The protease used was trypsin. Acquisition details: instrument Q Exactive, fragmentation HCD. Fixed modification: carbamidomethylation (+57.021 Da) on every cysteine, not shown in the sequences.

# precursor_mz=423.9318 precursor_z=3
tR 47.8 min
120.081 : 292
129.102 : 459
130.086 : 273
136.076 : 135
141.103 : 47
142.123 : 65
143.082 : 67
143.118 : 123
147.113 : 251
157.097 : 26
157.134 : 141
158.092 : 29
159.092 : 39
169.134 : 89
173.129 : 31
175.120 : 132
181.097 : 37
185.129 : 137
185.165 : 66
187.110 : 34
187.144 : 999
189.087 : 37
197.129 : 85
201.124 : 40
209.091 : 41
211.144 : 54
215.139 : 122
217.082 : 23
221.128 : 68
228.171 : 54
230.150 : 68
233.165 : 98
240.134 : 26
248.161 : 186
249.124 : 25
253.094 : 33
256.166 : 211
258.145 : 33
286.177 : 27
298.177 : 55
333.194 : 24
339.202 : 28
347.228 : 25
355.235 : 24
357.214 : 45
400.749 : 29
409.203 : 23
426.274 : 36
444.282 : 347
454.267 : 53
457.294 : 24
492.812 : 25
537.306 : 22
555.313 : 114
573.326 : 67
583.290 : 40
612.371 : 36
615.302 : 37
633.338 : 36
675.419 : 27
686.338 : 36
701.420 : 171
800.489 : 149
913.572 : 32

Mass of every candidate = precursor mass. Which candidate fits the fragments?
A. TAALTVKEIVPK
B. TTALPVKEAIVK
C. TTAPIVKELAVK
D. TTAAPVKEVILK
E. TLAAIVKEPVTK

Option E. Series b and y, matched ions: 4 for A, 1 for B, 1 for C, 2 for D and 14 for E.

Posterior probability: 99%
Peak annotations: y1-H2O = 129.102 | y1-NH3 = 130.086 | int AA = 143.082 | y1 = 147.113 | int LA-CO = 157.134 | int VT-CO = 173.129 | int LA = 185.129 | a2 = 187.144 | b2-H2O = 197.129 | int VT = 201.124 | b2 = 215.139 | int VK = 228.171 | y2-H2O = 230.150 | int KE-H2O = 240.134 | y2 = 248.161 | int LAA = 256.166 | int KE = 258.145 | b3 = 286.177 | int PVT = 298.177 | b4-H2O = 339.202 | y3 = 347.228 | int AAIV = 355.235 | b4 = 357.214 | y7²⁺ = 400.749 | y4-H2O = 426.274 | y4 = 444.282 | int VKEP = 454.267 | y8²⁺ = 457.294 | y9²⁺ = 492.812 | y5-H2O = 555.313 | y5 = 573.326 | y6 = 701.420 | y7 = 800.489 | y8 = 913.572